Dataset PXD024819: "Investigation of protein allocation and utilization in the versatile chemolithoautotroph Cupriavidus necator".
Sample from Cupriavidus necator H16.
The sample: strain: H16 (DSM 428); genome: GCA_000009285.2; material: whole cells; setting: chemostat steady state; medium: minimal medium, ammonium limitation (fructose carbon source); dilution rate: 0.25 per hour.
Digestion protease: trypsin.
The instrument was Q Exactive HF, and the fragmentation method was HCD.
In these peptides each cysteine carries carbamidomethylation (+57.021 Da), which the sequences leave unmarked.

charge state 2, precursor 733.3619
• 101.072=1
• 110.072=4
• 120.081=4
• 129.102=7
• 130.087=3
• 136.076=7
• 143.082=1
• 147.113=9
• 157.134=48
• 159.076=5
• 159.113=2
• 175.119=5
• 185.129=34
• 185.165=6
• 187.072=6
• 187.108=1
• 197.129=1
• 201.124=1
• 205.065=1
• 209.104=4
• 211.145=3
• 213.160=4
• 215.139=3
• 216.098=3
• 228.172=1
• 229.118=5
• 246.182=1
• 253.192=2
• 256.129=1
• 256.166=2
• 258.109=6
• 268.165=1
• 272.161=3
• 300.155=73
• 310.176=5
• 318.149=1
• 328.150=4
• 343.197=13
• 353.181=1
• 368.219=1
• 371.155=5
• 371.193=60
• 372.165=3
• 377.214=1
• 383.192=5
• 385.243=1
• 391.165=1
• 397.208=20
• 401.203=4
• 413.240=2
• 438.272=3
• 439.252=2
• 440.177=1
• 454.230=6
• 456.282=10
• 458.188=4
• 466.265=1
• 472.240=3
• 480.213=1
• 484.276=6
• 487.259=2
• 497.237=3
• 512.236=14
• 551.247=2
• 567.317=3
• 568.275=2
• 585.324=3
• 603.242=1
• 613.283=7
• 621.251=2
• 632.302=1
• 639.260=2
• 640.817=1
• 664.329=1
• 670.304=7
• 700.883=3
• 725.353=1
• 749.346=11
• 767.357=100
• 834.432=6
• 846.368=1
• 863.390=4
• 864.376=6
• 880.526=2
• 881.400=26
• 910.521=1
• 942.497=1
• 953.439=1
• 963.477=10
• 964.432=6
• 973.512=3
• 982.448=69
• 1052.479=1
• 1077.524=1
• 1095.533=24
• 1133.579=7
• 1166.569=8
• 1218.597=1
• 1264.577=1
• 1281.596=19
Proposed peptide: ALN[Deamidated]AITNPGTN[Deamidated]SYK (confidence 99%)
Mods: deamidation on N3 and deamidation on N11
Monoisotopic mass: 1464.7096 Da
Precursor error: -0.3 ppm
Explained intensity: 83%
Source protein: Glutamine synthetase (glnA1, Q0K990)
Location: 310-323
Observed mass: 1464.709 Da
Residues whose order the peaks leave open: A1-L2
Annotation: 129.10 (y1-H2O) | 130.09 (y1-NH3) | 136.08 (imm(Y)) | 147.11 (y1) | 157.13 (a2) | 159.08 (int GT) | 185.13 (b2) | 187.07 (int N[Deamidated]A) | 197.13 (int IT-H2O) | 201.12 (int LN[Deamidated]-CO) | 215.14 (int IT) | 216.10 (int TN) | 229.12 (int LN[Deamidated]) | 256.13 (int PGT) | 272.16 (a3) | 300.16 (b3) | 310.18 (y2) | 343.20 (a4) | 353.18 (b4-H2O) | 371.16 (int PGTN[Deamidated]) | 371.19 (b4) | 397.21 (y3) | 401.20 (int N[Deamidated]AIT) | 413.24 (int LN[Deamidated]AI) | 456.28 (a5) | 458.19 (int PGTN[Deamidated]S) | 466.27 (b5-H2O) | 484.28 (b5) | 512.24 (y4) | 567.32 (b6-H2O) | 585.32 (b6) | 613.28 (y5) | 621.25 (int PGTN[Deamidated]SY) | 632.30 (y12-H2O++) | 670.30 (y6) | 749.35 (y7-H2O) | 767.36 (y7) | 863.39 (y8-H2O) | 864.38 (y8-NH3) | 881.40 (y8) | 964.43 (y9-H2O) | 982.45 (y9) | 1077.52 (y10-H2O) | 1095.53 (y10) | 1166.57 (y11) | 1264.58 (y12-NH3) | 1281.60 (y12)